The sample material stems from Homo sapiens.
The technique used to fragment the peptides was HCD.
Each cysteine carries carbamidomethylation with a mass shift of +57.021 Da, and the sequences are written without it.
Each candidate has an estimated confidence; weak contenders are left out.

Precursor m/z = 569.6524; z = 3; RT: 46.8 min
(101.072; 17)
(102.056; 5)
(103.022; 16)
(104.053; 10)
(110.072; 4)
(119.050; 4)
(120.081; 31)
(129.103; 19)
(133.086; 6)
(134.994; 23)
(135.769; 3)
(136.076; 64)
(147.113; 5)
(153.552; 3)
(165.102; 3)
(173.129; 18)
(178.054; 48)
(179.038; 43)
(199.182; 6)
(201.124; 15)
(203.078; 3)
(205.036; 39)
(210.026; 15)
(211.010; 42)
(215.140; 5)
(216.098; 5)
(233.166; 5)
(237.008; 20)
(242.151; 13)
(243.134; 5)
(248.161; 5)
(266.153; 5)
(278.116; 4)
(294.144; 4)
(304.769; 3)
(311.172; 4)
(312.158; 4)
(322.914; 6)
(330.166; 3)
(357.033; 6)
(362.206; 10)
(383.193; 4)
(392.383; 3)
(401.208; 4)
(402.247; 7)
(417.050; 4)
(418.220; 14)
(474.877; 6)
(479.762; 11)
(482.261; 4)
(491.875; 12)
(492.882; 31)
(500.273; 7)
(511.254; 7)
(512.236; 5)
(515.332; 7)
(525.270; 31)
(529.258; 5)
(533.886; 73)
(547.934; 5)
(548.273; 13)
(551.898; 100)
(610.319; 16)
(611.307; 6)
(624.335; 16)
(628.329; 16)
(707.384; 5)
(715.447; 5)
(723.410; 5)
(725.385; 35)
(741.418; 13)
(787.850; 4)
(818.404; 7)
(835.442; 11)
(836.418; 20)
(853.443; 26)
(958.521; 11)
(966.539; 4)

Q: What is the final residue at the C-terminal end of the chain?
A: K, lysine.

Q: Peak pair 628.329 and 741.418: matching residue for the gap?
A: With a residue mass of 113.084, leucine or isoleucine (L/I) matches the gap of 113.089.

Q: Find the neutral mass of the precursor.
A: Neutral mass = 3 × (m/z − 1.00728) = 1705.935 Da.

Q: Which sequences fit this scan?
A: {"QSLEAVLIQTVYNTK": "99%"}

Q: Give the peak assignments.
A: 136.08 -> imm. Y, 725.39 -> y6, 525.27 -> y4, 853.44 -> y7, 836.42 -> y7-17, 129.10 -> y1-18, 101.07 -> a1, 610.32 -> b6-18, 628.33 -> b6, 624.34 -> y5, 418.22 -> y7-18^2, 741.42 -> b7, 835.44 -> y7-18, 362.21 -> y3, 511.25 -> b5-18, 611.31 -> b6-17, 707.38 -> y6-18, 248.16 -> y2, 512.24 -> b5-17, 529.26 -> b5, 147.11 -> y1, 216.10 -> b2, 102.06 -> imm. E, 723.41 -> b7-18, 966.54 -> y8, 311.17 -> b3-18, 312.16 -> b3-17, 330.17 -> internal SLE

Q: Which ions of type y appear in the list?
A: y1, y2, y3, y4, y5, y6, y7 and y8.

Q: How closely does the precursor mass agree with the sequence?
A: The calculated m/z comes out at 569.6490, for an error of +6.0 ppm.